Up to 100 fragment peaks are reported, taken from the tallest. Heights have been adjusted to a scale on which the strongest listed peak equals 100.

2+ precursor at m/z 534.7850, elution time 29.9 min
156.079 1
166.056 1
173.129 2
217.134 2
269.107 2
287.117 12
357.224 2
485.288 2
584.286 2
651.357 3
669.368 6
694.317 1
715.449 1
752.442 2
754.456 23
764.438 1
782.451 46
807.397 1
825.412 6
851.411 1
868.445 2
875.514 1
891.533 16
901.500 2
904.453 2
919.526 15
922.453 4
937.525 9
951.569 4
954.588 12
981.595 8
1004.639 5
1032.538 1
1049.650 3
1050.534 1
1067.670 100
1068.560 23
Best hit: SIRQPSLHM
Match probability: 0.99
Modifications: none | Elemental formula: C45H77N15O13S | Intensity explained: 39% | Species: Homo sapiens | Order not fixed by the main ion series: S1-I2, P5-S6, H8-M9
Marked peaks: 287.117 y2, 584.286 y5, 868.445 y7, 357.224 b3, 485.288 b4, 669.368 b6, 782.451 b7, 269.107 y2-H2O, 851.411 y7-NH3, 651.357 b6-H2O, 764.438 b7-H2O, 901.500 b8-H2O, 173.129 a2, 754.456 a7, 1068.560 precursor

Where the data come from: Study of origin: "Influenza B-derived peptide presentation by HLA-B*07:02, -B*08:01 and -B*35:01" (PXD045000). The sample derives from Homo sapiens. Conditions of this sample: strain: C1R.B*07:02; material: B-lymphoblastoid cells; genotype: transfected with HLA-B*07:02; treatment: uninfected; extract: HLA class I peptides immunopurified with W6/32 antibody; fraction: pool 5. Protease digestion: not performed. Instrument of acquisition: Q Exactive.